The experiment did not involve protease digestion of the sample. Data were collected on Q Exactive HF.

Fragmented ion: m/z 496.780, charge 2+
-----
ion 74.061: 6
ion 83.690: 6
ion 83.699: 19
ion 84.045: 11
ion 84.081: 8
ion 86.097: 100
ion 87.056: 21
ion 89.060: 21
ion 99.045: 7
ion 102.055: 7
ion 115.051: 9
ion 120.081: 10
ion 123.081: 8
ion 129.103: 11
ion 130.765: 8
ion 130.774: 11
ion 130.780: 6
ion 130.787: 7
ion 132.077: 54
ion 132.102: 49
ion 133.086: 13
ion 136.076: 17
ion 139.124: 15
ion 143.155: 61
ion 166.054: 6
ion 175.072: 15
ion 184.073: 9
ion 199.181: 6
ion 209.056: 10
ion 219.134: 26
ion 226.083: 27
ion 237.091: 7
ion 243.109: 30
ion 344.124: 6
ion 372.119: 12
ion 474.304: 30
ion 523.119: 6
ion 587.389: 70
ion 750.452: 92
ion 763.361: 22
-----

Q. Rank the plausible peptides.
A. NQYLRVSL
Confidence: confident, 99%

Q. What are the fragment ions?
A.
84.05  immonium Q-NH3
86.10  immonium L/I
87.06  a1
132.10  y1
136.08  immonium Y
219.13  y2
226.08  b2-NH3
243.11  b2
474.30  y4
587.39  y5
750.45  y6